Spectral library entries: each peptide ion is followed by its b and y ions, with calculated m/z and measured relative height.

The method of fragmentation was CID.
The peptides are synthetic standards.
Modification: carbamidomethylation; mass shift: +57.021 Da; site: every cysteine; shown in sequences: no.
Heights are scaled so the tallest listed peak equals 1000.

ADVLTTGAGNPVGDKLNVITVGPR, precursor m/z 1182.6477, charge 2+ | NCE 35
mz: 329.193, int: 20 y3
mz: 428.262, int: 50 y4
mz: 500.271, int: 20 b5
mz: 529.309, int: 200 y5
mz: 634.870, int: 20 y12²⁺
mz: 642.393, int: 190 y6
mz: 658.341, int: 40 b7
mz: 684.404, int: 30 y13²⁺
mz: 729.378, int: 60 b8
mz: 732.930, int: 120 y14²⁺
mz: 741.462, int: 90 y7
mz: 755.399, int: 20 b16²⁺
mz: 786.399, int: 30 b9
mz: 789.952, int: 60 y15²⁺
mz: 812.420, int: 30 b17²⁺
mz: 818.462, int: 90 y16²⁺
mz: 853.981, int: 70 y17²⁺
mz: 855.505, int: 310 y8
mz: 882.492, int: 210 y18²⁺
mz: 900.442, int: 110 b10
mz: 918.497, int: 10 b19²⁺
mz: 933.016, int: 220 y19²⁺
mz: 968.589, int: 320 y9
mz: 983.539, int: 380 y20²⁺
mz: 997.495, int: 50 b11
mz: 1018.555, int: 60 b21²⁺
mz: 1040.081, int: 150 y21²⁺
mz: 1089.616, int: 920 y22²⁺
mz: 1095.592, int: 30 b23²⁺
mz: 1096.563, int: 640 b12
mz: 1147.129, int: 50 y23²⁺
mz: 1153.585, int: 90 b13
mz: 1211.711, int: 130 y11
mz: 1268.612, int: 610 b14
mz: 1367.801, int: 90 y13
mz: 1396.707, int: 20 b15
mz: 1464.853, int: 1000 y14
mz: 1509.791, int: 70 b16
mz: 1578.896, int: 150 y15
mz: 1623.834, int: 50 b17
mz: 1635.918, int: 240 y16
mz: 1706.955, int: 70 y17
mz: 1722.902, int: 60 b18
mz: 1763.976, int: 130 y18
mz: 1835.986, int: 80 b19
mz: 1865.024, int: 70 y19
mz: 1937.034, int: 10 b20
mz: 1966.072, int: 70 y20

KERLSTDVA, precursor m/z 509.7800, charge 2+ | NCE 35
mz: 189.123, int: 30 y2
mz: 358.208, int: 30 b6²⁺
mz: 414.246, int: 20 b3
mz: 415.722, int: 420 b7²⁺
mz: 465.256, int: 1000 b8²⁺
mz: 492.230, int: 60 y5
mz: 527.330, int: 20 b4
mz: 614.362, int: 10 b5
mz: 715.410, int: 20 b6
mz: 761.415, int: 40 y7
mz: 830.437, int: 120 b7
mz: 890.458, int: 70 y8

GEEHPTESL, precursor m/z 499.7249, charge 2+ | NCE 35
mz: 187.071, int: 80 b2
mz: 219.134, int: 520 y2
mz: 316.114, int: 20 b3
mz: 342.172, int: 30 y6²⁺
mz: 348.177, int: 40 y3
mz: 390.662, int: 20 b7²⁺
mz: 406.693, int: 20 y7²⁺
mz: 434.178, int: 480 b8²⁺
mz: 453.173, int: 290 b4
mz: 471.214, int: 40 y8²⁺
mz: 546.277, int: 280 y5
mz: 550.226, int: 10 b5
mz: 651.273, int: 120 b6
mz: 683.336, int: 60 y6
mz: 780.316, int: 1000 b7
mz: 812.378, int: 140 y7
mz: 867.348, int: 760 b8

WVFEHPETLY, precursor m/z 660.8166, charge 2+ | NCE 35
mz: 286.155, int: 250 b2
mz: 295.165, int: 110 y2
mz: 396.213, int: 30 y3
mz: 433.223, int: 50 b3
mz: 463.214, int: 30 b7²⁺
mz: 513.738, int: 120 b8²⁺
mz: 525.255, int: 20 y4
mz: 562.266, int: 240 b4
mz: 570.280, int: 1000 b9²⁺
mz: 622.308, int: 280 y5
mz: 699.325, int: 250 b5
mz: 759.367, int: 110 y6
mz: 888.410, int: 90 y7
mz: 925.420, int: 140 b7
mz: 1026.468, int: 280 b8
mz: 1035.478, int: 990 y8
mz: 1134.547, int: 40 y9
mz: 1139.552, int: 620 b9

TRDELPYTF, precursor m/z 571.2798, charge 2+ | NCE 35
mz: 166.086, int: 50 y1
mz: 267.134, int: 170 y2
mz: 430.197, int: 20 y3
mz: 438.217, int: 10 b7²⁺
mz: 488.740, int: 1000 b8²⁺
mz: 502.226, int: 20 b4
mz: 527.250, int: 710 y4
mz: 615.310, int: 810 b5
mz: 640.334, int: 20 y5
mz: 712.362, int: 20 b6
mz: 875.426, int: 300 b7
mz: 976.473, int: 260 b8

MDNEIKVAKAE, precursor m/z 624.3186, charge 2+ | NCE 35
mz: 219.098, int: 118 y2
mz: 247.075, int: 78 b2
mz: 347.193, int: 177 y3
mz: 361.118, int: 98 b3
mz: 379.742, int: 20 y7²⁺
mz: 418.230, int: 216 y4
mz: 444.263, int: 39 y8²⁺
mz: 451.226, int: 59 b8²⁺
mz: 490.160, int: 274 b4
mz: 501.285, int: 1000 y9²⁺
mz: 515.273, int: 274 b9²⁺
mz: 517.298, int: 392 y5
mz: 550.792, int: 784 b10²⁺
mz: 558.798, int: 353 y10²⁺
mz: 603.244, int: 353 b5
mz: 645.393, int: 510 y6
mz: 731.339, int: 59 b6
mz: 758.477, int: 412 y7
mz: 830.408, int: 333 b7
mz: 887.520, int: 98 y8
mz: 901.445, int: 353 b8
mz: 1001.563, int: 78 y9
mz: 1029.540, int: 216 b9
mz: 1100.577, int: 39 b10
mz: 1116.589, int: 39 y10

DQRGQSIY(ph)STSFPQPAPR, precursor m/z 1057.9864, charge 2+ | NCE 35
mz: 400.194, int: 60 b3
mz: 440.262, int: 340 y4
mz: 457.215, int: 30 b4
mz: 568.320, int: 30 y5
mz: 585.274, int: 140 b5
mz: 652.269, int: 20 b11²⁺
mz: 665.373, int: 1000 y6
mz: 672.306, int: 50 b6
mz: 725.804, int: 20 b12²⁺
mz: 785.390, int: 70 b7
mz: 812.441, int: 280 y7
mz: 838.359, int: 10 b14²⁺
mz: 886.886, int: 20 b15²⁺
mz: 899.473, int: 180 y8
mz: 936.444, int: 190 y16²⁺
mz: 970.931, int: 20 b17²⁺
mz: 1000.521, int: 870 y9
mz: 1028.420, int: 80 b8
mz: 1087.553, int: 140 y10
mz: 1115.452, int: 20 b9
mz: 1216.499, int: 30 b10
mz: 1303.531, int: 20 b11
mz: 1330.583, int: 170 y11
mz: 1443.667, int: 80 y12
mz: 1450.600, int: 170 b12
mz: 1530.699, int: 190 y13
mz: 1547.653, int: 20 b13
mz: 1658.757, int: 60 y14
mz: 1675.711, int: 160 b14
mz: 1715.779, int: 160 y15
mz: 1843.801, int: 90 b16

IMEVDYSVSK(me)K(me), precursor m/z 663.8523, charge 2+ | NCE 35
mz: 245.132, int: 130 b2
mz: 303.239, int: 20 y2
mz: 370.221, int: 110 y6²⁺
mz: 374.174, int: 190 b3
mz: 390.271, int: 70 y3
mz: 427.735, int: 50 y7²⁺
mz: 473.243, int: 40 b4
mz: 477.269, int: 210 y8²⁺
mz: 489.340, int: 90 y4
mz: 541.790, int: 490 y9²⁺
mz: 576.372, int: 170 y5
mz: 583.792, int: 20 b10²⁺
mz: 588.270, int: 250 b5
mz: 607.310, int: 730 y10²⁺
mz: 739.435, int: 1000 y6
mz: 751.333, int: 20 b6
mz: 838.365, int: 20 b7
mz: 854.462, int: 650 y7
mz: 937.434, int: 30 b8
mz: 953.530, int: 450 y8
mz: 1024.466, int: 20 b9
mz: 1082.573, int: 610 y9
mz: 1166.576, int: 20 b10
mz: 1213.613, int: 80 y10

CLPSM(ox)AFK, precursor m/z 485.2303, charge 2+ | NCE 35
mz: 274.122, int: 270 b2
mz: 348.673, int: 70 y6²⁺
mz: 599.286, int: 10 y5
mz: 696.339, int: 1000 y6
mz: 823.348, int: 20 b7

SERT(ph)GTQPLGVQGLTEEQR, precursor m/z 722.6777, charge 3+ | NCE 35
mz: 277.602, int: 40 b4²⁺
mz: 303.178, int: 160 y2
mz: 331.659, int: 20 y5²⁺
mz: 373.183, int: 70 b3
mz: 388.201, int: 20 y6²⁺
mz: 416.712, int: 20 y7²⁺
mz: 420.666, int: 90 b7²⁺
mz: 432.220, int: 220 y3
mz: 469.192, int: 50 b8²⁺
mz: 480.741, int: 290 y8²⁺
mz: 525.734, int: 60 b9²⁺
mz: 530.275, int: 270 y9²⁺
mz: 558.786, int: 110 y10²⁺
mz: 561.263, int: 450 y4
mz: 603.779, int: 460 b11²⁺
mz: 611.219, int: 60 b5
mz: 615.328, int: 70 y11²⁺
mz: 662.310, int: 880 y5
mz: 663.854, int: 780 y12²⁺
mz: 667.809, int: 640 b12²⁺
mz: 696.319, int: 350 b13²⁺
mz: 712.266, int: 40 b6
mz: 752.861, int: 300 b14²⁺
mz: 775.394, int: 190 y6
mz: 803.385, int: 250 b15²⁺
mz: 832.416, int: 1000 y7
mz: 840.325, int: 300 b7
mz: 867.907, int: 200 b16²⁺
mz: 897.425, int: 40 y16²⁺
mz: 932.428, int: 200 b17²⁺
mz: 960.474, int: 480 y8
mz: 975.476, int: 20 y17²⁺
mz: 996.457, int: 150 b18²⁺
mz: 1039.997, int: 30 y18²⁺
mz: 1050.462, int: 170 b9
mz: 1059.543, int: 60 y9
mz: 1107.483, int: 110 b10
mz: 1116.564, int: 130 y10
mz: 1206.551, int: 100 b11
mz: 1229.648, int: 10 y11

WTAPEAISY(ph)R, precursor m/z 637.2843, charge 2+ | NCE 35
mz: 288.134, int: 80 b2
mz: 359.171, int: 50 b3
mz: 418.149, int: 30 y2
mz: 456.224, int: 70 b4
mz: 458.202, int: 200 y7²⁺
mz: 493.721, int: 340 y8²⁺
mz: 505.181, int: 250 y3
mz: 544.245, int: 20 y9²⁺
mz: 585.267, int: 40 b5
mz: 618.265, int: 170 y4
mz: 656.304, int: 20 b6
mz: 689.302, int: 100 y5
mz: 769.388, int: 60 b7
mz: 818.344, int: 40 y6
mz: 915.397, int: 1000 y7
mz: 986.434, int: 430 y8
mz: 1087.482, int: 40 y9

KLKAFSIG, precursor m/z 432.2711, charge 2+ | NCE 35
mz: 189.123, int: 154 y2
mz: 242.186, int: 115 b2
mz: 276.155, int: 58 y3
mz: 294.697, int: 19 b5²⁺
mz: 338.213, int: 19 b6²⁺
mz: 368.224, int: 19 y7²⁺
mz: 370.281, int: 115 b3
mz: 394.755, int: 1000 b7²⁺
mz: 441.318, int: 77 b4
mz: 494.261, int: 38 y5
mz: 588.387, int: 365 b5
mz: 622.356, int: 289 y6
mz: 675.419, int: 308 b6
mz: 735.440, int: 596 y7

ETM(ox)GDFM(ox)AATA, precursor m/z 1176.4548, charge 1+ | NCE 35
mz: 480.212, int: 51 y5
mz: 627.281, int: 63 y6
mz: 697.250, int: 89 b6
mz: 799.329, int: 114 y8
mz: 844.285, int: 177 b7
mz: 915.322, int: 430 b8
mz: 946.365, int: 165 y9
mz: 986.359, int: 1000 b9
mz: 1047.412, int: 25 y10
mz: 1087.407, int: 823 b10